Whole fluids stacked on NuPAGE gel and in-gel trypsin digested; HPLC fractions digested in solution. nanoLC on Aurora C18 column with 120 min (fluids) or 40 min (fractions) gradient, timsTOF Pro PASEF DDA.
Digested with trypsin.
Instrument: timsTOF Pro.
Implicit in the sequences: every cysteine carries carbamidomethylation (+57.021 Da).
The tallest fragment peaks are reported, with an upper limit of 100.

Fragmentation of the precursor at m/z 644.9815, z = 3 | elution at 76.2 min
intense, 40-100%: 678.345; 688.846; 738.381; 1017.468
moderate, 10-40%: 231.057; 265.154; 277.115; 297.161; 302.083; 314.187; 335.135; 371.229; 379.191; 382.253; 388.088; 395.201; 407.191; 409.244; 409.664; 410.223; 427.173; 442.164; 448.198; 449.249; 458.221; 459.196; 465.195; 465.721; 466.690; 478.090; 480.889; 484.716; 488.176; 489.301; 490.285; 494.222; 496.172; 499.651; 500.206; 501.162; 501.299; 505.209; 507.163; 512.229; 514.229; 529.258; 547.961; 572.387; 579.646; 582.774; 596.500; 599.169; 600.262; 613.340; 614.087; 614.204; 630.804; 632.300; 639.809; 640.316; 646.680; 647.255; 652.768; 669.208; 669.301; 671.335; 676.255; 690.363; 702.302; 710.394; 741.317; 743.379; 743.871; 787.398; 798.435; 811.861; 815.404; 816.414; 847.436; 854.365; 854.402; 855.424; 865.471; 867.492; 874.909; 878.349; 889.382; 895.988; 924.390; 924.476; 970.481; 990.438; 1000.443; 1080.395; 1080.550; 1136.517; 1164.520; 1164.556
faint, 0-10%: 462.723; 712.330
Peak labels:
* 490.285 = y4
* 678.345 = y6 +GM
* 815.404 = y7 +H
* 465.721 = y8²⁺ +D
* 1017.468 = y9 +S
* 1164.520 = y10 +F
* 582.774 = y10²⁺
* 688.846 = y12²⁺ +VL
* 738.381 = y13²⁺ +V
* 231.057 = b2 +DD
* 371.229 = y3-H2O
* 1000.443 = y9-NH3
* 630.804 = y11-NH3²⁺
* 427.173 = internal-HGMT
Rank 1: DDLNVVLFSDHGMTELK
Confidence: low
Could also be: DDINVVLFSDHGMTELK - low
Leucine and isoleucine cannot be told apart here.
Observed mass: 1931.923 Da